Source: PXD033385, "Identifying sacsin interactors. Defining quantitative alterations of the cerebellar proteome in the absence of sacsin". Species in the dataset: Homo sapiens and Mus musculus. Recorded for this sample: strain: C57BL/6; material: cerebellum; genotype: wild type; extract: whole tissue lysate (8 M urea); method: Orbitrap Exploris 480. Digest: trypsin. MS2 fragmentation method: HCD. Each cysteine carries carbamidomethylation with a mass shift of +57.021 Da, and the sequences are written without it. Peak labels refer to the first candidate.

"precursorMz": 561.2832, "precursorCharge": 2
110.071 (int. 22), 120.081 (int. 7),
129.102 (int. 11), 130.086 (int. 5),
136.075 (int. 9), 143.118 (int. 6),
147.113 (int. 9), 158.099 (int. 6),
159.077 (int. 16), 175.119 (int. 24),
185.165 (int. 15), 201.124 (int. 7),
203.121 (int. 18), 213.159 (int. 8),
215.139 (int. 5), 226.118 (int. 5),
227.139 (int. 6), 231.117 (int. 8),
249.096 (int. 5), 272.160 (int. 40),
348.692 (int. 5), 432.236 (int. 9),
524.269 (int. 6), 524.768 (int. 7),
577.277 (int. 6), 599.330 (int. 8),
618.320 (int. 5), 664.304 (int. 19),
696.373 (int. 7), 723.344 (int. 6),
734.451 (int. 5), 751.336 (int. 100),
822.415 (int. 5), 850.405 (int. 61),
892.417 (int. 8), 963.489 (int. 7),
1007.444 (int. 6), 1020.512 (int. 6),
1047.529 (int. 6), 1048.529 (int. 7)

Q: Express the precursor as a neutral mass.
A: 1120.552 Da, calculated as (m/z − 1.00728) × 2.

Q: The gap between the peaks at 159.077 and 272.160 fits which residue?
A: Observed difference: 113.083. Matching residue: leucine or isoleucine (L/I). Residue mass: 113.084.

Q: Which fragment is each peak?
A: 175.119 [y1]; 577.277 [y4]; 664.304 [y5]; 751.336 [y6]; 850.405 [y7]; 963.489 [y8]; 1020.512 [y9]; 159.077 [b2]; 272.160 [b3]; 185.165 [LV-CO internal]; 213.159 [LV internal]

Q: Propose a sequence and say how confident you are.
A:
#1 TGLVSSTWDR [confident]

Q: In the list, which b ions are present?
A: b2 and b3.